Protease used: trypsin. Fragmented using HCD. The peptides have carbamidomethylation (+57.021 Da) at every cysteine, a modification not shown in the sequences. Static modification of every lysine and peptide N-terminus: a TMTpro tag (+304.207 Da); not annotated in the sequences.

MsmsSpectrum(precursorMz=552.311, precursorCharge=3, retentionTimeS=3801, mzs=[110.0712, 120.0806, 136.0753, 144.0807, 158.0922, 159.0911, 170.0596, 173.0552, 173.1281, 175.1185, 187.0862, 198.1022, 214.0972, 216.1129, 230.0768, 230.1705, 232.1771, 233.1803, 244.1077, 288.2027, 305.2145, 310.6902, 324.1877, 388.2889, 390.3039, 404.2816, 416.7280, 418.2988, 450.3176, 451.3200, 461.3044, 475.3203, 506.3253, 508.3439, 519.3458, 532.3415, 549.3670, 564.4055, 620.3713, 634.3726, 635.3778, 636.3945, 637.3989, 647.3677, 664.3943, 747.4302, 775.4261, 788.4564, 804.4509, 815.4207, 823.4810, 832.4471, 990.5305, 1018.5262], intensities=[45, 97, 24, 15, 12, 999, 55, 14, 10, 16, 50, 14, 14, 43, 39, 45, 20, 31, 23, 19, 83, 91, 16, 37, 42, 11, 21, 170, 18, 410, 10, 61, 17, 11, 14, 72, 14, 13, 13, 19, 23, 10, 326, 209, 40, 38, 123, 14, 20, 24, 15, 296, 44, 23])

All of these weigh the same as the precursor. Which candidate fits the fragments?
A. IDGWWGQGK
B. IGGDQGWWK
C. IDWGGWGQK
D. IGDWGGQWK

B fits best.

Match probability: 0.99
Matched peaks: 451.3200 = y1; 637.3989 = y2; 823.4810 = y3; 418.2988 = b1; 475.3203 = b2; 532.3415 = b3; 647.3677 = b4; 775.4261 = b5; 832.4471 = b6; 1018.5262 = b7; 620.3713 = y2-NH3; 310.6902 = y2-NH3++; 815.4207 = b6-NH3; 390.3039 = a1; 747.4302 = a5; 804.4509 = a6; 990.5305 = a7; 173.0552 = internal GD; 216.1129 = internal GW-CO; 230.0768 = internal GGD; 244.1077 = internal GW; 159.0911 = Imm-W; 305.2145 = tag ion